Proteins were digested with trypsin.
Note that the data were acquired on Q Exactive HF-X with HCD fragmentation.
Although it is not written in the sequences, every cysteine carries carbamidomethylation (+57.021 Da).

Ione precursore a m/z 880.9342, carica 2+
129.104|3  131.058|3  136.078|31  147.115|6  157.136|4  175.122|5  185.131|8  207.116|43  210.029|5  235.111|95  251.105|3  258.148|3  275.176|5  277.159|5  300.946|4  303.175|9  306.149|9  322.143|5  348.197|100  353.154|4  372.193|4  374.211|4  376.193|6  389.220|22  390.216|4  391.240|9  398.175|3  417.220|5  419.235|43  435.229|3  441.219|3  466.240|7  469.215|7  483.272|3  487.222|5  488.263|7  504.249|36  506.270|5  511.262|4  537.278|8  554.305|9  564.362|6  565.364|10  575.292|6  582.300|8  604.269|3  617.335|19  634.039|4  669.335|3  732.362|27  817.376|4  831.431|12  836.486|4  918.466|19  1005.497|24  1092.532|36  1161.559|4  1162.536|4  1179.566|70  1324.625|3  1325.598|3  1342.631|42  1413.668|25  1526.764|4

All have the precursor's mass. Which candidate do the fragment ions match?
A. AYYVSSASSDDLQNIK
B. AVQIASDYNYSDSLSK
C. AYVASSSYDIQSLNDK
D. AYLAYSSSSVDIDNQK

The answer is D, AYLAYSSSSVDIDNQK. How many b and y ions does each candidate match? 4 for A, 1 for B, 3 for C and 19 for D.

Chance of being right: 99%
Explained peaks: 129.104: y1-18; 136.078: immonium Y; 147.115: y1; 157.136: int LA-28; 185.131: int LA; 207.116: a2; 235.111: b2; 251.105: int YS; 258.148: y2-17; 275.176: y2; 277.159: int YL; 322.143: int AYS; 348.197: b3; 372.193: y3-17; 389.220: y3; 391.240: a4; 419.235: b4; 435.229: int LAYS; 487.222: y4-17; 504.249: y4; 511.262: int YLAY; 554.305: a5; 582.300: b5; 617.335: y5; 669.335: b6; 732.362: y6; 831.431: y7; 918.466: y8; 1005.497: y9; 1092.532: y10; 1161.559: y11-18; 1162.536: y11-17; 1179.566: y11; 1324.625: y12-18; 1325.598: y12-17; 1342.631: y12; 1413.668: y13; 1526.764: y14